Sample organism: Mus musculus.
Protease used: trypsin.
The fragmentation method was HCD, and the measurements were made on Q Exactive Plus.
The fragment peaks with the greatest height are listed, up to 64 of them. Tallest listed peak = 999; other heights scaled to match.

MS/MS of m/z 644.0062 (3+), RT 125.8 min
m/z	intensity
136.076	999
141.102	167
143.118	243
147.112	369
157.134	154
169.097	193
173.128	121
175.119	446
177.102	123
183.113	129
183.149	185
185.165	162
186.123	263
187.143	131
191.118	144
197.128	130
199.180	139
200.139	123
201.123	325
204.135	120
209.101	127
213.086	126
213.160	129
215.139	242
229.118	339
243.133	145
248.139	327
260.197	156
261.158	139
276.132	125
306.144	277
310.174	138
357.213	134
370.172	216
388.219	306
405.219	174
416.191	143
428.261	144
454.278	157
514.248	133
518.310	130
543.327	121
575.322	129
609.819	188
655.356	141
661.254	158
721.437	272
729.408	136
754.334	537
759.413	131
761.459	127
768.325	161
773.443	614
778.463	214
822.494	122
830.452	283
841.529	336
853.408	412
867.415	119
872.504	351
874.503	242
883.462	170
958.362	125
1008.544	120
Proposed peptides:
* (+57.02)-AFTGFIVEADTPGIHIGK - possible, 40%
* another sequence or form - possible, 60%
Matched peaks: 147.112 -> y(1); 186.123 -> y(2)-H2O; 204.135 -> y(2); 248.139 -> a(2); 276.132 -> b(2); 416.191 -> b(4)-H2O; 454.278 -> y(4); 609.819 -> y(12)-H2O²⁺; 721.437 -> y(7); 822.494 -> y(8); 883.462 -> b(17)-H2O²⁺; 1008.544 -> y(10)